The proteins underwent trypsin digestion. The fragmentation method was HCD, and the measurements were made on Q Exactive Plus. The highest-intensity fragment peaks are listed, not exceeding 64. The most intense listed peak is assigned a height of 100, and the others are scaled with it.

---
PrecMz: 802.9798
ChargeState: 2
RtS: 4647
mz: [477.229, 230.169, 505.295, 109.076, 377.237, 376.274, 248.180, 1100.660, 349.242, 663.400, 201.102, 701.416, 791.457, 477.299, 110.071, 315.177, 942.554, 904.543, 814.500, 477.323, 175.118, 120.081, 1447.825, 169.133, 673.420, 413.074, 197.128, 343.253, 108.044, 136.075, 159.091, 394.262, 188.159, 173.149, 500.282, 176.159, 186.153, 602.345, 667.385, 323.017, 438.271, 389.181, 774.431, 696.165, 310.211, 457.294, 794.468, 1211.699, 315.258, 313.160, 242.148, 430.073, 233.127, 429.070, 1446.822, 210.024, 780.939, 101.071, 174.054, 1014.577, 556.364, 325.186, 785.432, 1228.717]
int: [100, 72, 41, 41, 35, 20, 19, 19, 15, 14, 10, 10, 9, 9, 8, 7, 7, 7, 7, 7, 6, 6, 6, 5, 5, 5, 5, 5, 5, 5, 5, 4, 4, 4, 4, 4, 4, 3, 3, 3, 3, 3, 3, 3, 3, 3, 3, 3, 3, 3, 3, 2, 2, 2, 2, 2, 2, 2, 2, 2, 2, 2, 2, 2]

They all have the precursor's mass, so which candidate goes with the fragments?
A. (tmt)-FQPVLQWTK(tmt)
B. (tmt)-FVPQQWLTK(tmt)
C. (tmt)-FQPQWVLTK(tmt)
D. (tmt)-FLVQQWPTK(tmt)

Choice A, (tmt)-FQPVLQWTK(tmt). Matching b and y ions: 13 for A, 6 for B, 7 for C and 4 for D.

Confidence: 0.99
Fragment assignments: {"101.071": "Imm-Q", "120.081": "Imm-F", "159.091": "Imm-W", "230.169": "tag ion", "310.211": "internal PVL", "325.186": "internal QPV", "349.242": "a1", "376.274": "y1", "377.237": "b1", "438.271": "internal QPVL", "477.299": "a2", "477.323": "y2", "505.295": "b2", "602.345": "b3", "663.400": "y3", "673.420": "a4", "701.416": "b4", "774.431": "y4-NH3", "791.457": "y4", "794.468": "p-NH3++", "814.500": "b5", "904.543": "y5", "942.554": "b6", "1100.660": "y7", "1228.717": "y8"}